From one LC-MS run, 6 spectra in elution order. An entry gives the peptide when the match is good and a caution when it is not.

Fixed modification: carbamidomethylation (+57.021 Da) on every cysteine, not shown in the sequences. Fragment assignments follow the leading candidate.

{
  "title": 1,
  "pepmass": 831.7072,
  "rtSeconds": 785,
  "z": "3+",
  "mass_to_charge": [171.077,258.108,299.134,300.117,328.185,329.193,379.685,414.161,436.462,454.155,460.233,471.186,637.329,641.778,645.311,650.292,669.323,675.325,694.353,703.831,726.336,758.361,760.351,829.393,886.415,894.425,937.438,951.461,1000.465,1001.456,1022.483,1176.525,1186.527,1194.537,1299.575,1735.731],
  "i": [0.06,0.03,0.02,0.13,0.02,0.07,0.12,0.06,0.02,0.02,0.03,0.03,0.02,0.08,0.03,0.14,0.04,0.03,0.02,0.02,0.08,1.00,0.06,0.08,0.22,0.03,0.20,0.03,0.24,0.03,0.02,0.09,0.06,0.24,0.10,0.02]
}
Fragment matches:
329.193  y3 +GPR
460.233  y4 +M
645.311  y6 +GQ
758.361  y7 +P[+15.9949]
379.685  y7++
829.393  y8 +A
886.415  y9 +G
1000.465  y10 +N
1186.527  y12 +GE
1299.575  y13 +P[+15.9949]
650.292  y13++
937.438  b11
1194.537  b14 +P[+15.9949]GS
641.778  y13-NH3++
1176.525  b14-H2O
171.077  P[+15.9949]G internal
258.108  P[+15.9949]GS internal
299.134  P[+15.9949]GQ internal
300.117  GEP[+15.9949] internal
414.161  P[+15.9949]GEN internal
471.186  P[+15.9949]GENG internal
Suggested sequence: GDAGPAGPKGEP[+15.9949]GSP[+15.9949]GENGAP[+15.9949]GQMGPR - 0.35

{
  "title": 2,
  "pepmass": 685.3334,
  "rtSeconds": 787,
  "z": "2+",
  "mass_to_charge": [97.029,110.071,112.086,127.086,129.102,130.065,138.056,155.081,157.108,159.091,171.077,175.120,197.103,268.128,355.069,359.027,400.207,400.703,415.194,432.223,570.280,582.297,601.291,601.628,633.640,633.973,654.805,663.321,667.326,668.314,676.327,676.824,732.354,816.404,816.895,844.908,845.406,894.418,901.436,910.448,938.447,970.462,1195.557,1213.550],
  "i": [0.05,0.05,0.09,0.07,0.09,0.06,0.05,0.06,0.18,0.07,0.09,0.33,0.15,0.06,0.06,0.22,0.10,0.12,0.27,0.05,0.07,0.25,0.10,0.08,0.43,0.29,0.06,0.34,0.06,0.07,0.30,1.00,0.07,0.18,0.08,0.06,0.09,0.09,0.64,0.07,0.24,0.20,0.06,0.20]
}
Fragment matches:
175.120  y1 +R
432.223  y4 +P[+15.9949]GS
400.703  y8++
970.462  y10 +P[+15.9949]G
1213.550  y12 +GW
400.207  b3 +RGW
570.280  b5 +P[+15.9949]G
667.326  b6 +P
938.447  b9 +P[+15.9949]GT
1195.557  b12 +P[+15.9949]GS
157.108  y1-H2O
415.194  y4-NH3
197.103  b2-NH3
676.327  p-H2O++
676.824  p-NH3++
127.086  GP-CO internal
155.081  GP internal
171.077  P[+15.9949]G internal
268.128  P[+15.9949]GP internal
112.086  imm. R-NH3
159.091  imm. W
Suggested sequence: RGWP[+15.9949]GPP[+15.9949]GTP[+15.9949]GSR - 0.70

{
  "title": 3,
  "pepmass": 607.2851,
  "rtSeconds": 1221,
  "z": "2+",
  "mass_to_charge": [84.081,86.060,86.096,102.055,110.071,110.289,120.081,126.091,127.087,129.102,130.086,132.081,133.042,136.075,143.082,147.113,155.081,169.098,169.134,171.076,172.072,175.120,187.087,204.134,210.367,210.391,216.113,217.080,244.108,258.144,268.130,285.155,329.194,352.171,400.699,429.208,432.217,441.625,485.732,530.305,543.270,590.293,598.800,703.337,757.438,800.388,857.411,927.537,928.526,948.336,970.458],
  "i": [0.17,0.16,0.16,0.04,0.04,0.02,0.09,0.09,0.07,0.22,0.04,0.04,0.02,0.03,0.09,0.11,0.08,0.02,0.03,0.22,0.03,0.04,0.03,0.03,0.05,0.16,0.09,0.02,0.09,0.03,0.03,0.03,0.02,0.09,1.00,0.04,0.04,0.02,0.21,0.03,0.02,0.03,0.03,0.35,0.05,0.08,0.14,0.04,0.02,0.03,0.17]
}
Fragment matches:
175.120  y1 +R
432.217  y4 +P[+15.9949]GS
590.293  y6 +GT
703.337  y7 +P[+15.9949]
352.171  y7++
800.388  y8 +P
400.699  y8++
857.411  y9 +G
429.208  y9++
970.458  y10 +P[+15.9949]
485.732  y10++
244.108  b2 +GW
216.113  a2
127.087  GP-CO internal
143.082  P[+15.9949]G-CO internal
155.081  GP internal
171.076  P[+15.9949]G internal
268.130  P[+15.9949]GP internal
Suggested sequence: GWP[+15.9949]GPP[+15.9949]GTP[+15.9949]GSR - 0.75

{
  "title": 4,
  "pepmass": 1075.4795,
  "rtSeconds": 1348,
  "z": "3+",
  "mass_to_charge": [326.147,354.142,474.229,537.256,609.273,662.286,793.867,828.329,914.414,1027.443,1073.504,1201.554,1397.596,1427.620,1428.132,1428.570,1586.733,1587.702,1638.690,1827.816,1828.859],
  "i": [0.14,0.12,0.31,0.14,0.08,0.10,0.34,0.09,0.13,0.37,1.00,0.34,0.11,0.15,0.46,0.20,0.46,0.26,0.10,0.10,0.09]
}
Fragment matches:
474.229  y4
662.286  y6 +GM
1073.504  y10
537.256  y10++
1201.554  y12 +GA
1586.733  y16
793.867  y16++
1827.816  y19 +P[+15.9949]GA
914.414  y19++
1427.620  y31++
1397.596  b17
1638.690  b20 +P[+15.9949]GA
354.142  b5-NH3
1428.132  y31++ isotope
Suggested sequence: GANGAP[+15.9949]GNDGAKGDAGAP[+15.9949]GAP[+15.9949]GSQGAP[+15.9949]GLQGMP[+15.9949]GER - 0.30

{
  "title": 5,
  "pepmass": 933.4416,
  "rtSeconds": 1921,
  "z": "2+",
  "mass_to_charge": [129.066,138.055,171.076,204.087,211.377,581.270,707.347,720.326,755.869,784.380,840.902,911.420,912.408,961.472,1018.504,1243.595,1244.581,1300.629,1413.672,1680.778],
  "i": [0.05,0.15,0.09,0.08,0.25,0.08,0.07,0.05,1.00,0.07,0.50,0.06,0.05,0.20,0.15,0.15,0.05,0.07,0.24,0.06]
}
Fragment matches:
581.270  y5
961.472  y9
1018.504  y10 +G
1243.595  y12 +PQ
1300.629  y13 +G
1413.672  y14 +P[+15.9949]
707.347  y14++
755.869  y15++ +P
784.380  y16++ +G
1680.778  y17 +P[+15.9949]
840.902  y17++
720.326  b8
171.076  P[+15.9949]G internal
Suggested sequence: GQP[+15.9949]GPP[+15.9949]GPQGPP[+15.9949]GIGYEGR - 0.70

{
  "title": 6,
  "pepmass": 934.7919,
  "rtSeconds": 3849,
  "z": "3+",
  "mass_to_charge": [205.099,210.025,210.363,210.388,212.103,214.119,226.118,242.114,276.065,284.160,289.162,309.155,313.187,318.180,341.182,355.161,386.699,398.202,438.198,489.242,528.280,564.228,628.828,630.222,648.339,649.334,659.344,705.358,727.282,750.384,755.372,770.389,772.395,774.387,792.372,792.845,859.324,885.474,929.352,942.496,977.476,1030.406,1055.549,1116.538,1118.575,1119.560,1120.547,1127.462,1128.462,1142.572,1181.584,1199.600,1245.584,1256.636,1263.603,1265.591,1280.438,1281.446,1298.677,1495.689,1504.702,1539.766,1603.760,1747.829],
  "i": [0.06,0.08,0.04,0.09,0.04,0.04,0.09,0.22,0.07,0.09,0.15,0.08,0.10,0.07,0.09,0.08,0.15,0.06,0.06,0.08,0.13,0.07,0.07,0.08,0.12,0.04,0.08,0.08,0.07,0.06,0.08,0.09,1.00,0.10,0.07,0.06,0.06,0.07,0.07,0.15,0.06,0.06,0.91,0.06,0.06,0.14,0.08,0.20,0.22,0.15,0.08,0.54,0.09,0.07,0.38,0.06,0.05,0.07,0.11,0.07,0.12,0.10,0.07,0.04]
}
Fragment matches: none made
Suggested sequence: unknown

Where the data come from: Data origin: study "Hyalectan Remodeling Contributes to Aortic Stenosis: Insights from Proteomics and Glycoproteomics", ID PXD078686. Source species: Homo sapiens. Human aortic valve leaflets from heart transplant donors (controls) and from patients with calcific aortic valve disease, the latter split into noncalcified and calcified regions, were profiled by extracellular matrix proteomics to study hyalectan remodelling. This dataset holds the guanidine hydrochloride (core matrisome) extracts. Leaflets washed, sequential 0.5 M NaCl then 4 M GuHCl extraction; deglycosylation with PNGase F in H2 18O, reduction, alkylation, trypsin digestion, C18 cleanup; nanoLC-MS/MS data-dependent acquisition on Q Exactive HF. Experimental condition: material: aortic valve leaflet; extract: 4 M guanidine hydrochloride extract (core matrisome), deglycosylated. The digesting enzyme was trypsin. Instrument: Q Exactive HF (fragmentation by HCD).